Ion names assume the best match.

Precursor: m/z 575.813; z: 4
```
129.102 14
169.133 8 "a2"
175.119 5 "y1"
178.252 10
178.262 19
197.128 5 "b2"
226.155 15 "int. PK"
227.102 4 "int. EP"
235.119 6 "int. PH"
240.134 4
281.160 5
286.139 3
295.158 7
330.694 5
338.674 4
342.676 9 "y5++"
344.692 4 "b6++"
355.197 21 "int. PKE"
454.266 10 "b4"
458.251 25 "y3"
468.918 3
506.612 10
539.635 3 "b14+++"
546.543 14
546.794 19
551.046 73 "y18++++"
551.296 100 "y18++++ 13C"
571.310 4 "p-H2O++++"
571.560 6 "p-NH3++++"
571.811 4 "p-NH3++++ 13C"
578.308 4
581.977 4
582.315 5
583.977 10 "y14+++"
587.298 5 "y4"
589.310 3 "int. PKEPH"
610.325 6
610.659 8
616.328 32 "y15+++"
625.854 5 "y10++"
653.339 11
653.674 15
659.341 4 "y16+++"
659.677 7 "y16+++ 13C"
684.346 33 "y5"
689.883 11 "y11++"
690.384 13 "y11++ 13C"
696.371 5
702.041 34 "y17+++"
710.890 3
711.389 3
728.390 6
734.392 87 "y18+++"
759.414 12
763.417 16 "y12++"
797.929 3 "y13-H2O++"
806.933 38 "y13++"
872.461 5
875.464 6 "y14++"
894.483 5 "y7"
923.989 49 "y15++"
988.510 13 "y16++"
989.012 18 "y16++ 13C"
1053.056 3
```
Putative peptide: VPKEPHSFQSRLPLPEPWR 99%
PTMs: none
Elemental formula: C107H162N30O27
Share of listed intensity explained: 77%
Cleavages seen: 14 of 18
From protein: MYG1 exonuclease (MYG1, Q9HB07)
Residues: 306-324

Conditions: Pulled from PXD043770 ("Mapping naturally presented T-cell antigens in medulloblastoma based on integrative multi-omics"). The analysed material came from Homo sapiens. Recorded for this sample: material: brain tumor tissue; clinical group: medulloblastoma; extract: HLA class II immunoprecipitation (Tü39 and L243). The peptides went into the measurement without being digested by a protease. Peptides were fragmented with HCD and the spectra were recorded on Orbitrap Fusion Lumos.